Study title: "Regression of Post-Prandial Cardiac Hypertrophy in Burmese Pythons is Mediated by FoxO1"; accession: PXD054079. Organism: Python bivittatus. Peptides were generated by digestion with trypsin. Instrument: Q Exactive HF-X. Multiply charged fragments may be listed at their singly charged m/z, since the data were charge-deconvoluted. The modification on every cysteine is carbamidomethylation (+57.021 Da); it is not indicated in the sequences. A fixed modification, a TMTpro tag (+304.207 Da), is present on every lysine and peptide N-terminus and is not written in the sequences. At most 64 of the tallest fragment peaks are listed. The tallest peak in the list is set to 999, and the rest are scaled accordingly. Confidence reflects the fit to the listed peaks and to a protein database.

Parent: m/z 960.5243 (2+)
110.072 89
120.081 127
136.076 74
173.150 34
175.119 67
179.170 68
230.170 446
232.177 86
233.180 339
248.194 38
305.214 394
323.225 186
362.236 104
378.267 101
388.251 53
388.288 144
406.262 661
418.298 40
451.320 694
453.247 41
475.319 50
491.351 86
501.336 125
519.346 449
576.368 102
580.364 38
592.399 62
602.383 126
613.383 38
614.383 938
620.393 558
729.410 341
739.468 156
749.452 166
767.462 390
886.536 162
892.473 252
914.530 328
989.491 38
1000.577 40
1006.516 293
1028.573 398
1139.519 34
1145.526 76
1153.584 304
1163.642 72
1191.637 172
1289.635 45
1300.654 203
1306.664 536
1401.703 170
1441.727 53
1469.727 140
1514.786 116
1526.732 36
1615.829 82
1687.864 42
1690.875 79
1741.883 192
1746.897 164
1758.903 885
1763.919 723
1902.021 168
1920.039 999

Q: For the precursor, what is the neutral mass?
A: Subtract 1.00728 from the m/z and multiply the result by 2: 1919.034 Da.

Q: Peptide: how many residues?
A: It has 10 residues.

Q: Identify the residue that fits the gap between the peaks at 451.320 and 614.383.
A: Gap of 163.063 observed, consistent with residue mass 163.063 for tyrosine (Y).

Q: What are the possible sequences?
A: TLTFFNYDYK
Confidence in the match: very strong

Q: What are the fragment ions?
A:
m/z 1920.04: prec
m/z 614.38: y2
m/z 451.32: y1
m/z 406.26: b1
m/z 620.39: b3
m/z 1306.66: b8
m/z 519.35: b2
m/z 1028.57: b6
m/z 305.21: intact tag
m/z 767.46: b4
m/z 729.41: y3
m/z 914.53: b5
m/z 1153.58: y6
m/z 1006.52: y5
m/z 892.47: y4
m/z 1300.65: y7
m/z 1191.64: b7
m/z 1401.70: y8
m/z 749.45: b4-H2O
m/z 886.54: a5
m/z 739.47: a4
m/z 1469.73: b9
m/z 120.08: imm(F)
m/z 602.38: b3-H2O
m/z 501.34: b2-H2O
m/z 1514.79: y9
m/z 378.27: a1
m/z 491.35: a2
m/z 136.08: imm(Y)
m/z 1163.64: a7
m/z 592.40: a3
m/z 1441.73: a9
m/z 1289.64: b8-NH3
m/z 1000.58: a6
m/z 989.49: y5-NH3

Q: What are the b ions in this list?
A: b1, b2, b3, b4, b5, b6, b7, b8 and b9.

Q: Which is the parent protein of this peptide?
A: Collagen alpha-1(XIV) chain (COL14A1, A0A9F2R2P9), residues 1341 to 1350.